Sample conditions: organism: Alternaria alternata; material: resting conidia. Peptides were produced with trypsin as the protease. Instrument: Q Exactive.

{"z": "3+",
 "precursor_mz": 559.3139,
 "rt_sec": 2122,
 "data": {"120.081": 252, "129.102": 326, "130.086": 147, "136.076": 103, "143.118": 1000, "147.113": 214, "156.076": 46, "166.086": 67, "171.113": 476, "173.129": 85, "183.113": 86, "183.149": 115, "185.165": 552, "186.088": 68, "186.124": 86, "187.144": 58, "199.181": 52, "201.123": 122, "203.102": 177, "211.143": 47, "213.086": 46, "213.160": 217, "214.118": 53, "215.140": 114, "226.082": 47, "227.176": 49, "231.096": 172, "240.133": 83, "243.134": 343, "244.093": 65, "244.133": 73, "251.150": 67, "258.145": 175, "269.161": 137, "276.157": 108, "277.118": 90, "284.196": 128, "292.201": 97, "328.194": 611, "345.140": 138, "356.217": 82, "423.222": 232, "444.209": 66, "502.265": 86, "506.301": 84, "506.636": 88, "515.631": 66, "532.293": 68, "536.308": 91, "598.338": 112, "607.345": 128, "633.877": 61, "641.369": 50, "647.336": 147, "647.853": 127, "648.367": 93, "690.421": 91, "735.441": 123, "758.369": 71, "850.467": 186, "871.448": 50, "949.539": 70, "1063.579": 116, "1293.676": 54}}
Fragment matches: y1 +K at 147.113; y2 +E at 276.157; y3 +F at 423.222; y4 +I at 536.308; y5 +A at 607.345; y6 +K at 735.441; y7 +D at 850.467; y8 +V at 949.539; y9 +N at 1063.579; y9++ at 532.293; y11 +TE at 1293.676; y11++ at 647.336; b2 +AV at 171.113; b3 +L at 284.196; y1-H2O at 129.102; y1-NH3 at 130.086; y2-H2O at 258.145; a2 at 143.118; int(VT-CO) at 173.129; int(VT-H2O) at 183.113; int(VL-CO) at 185.165; int(NV-CO) at 186.124; int(VT) at 201.123; int(TE-CO) at 203.102; int(TE-H2O) at 213.086; int(VL) at 213.160; int(NV) at 214.118; int(EN-H2O) at 226.082; int(TE) at 231.096; int(EN) at 244.093; int(FE) at 277.118; int(TEN) at 345.140; int(VTEN) at 444.209; Imm-F at 120.081
Peptide candidates: {"AVLVTENVDKAIFEK": "very strong"}
PTMs: none | Chemical formula: C76H126N18O24 | Precursor error: +0.4 ppm | Bond coverage: 12 of 14 | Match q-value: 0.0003 | Precursor neutral mass: 1674.920 Da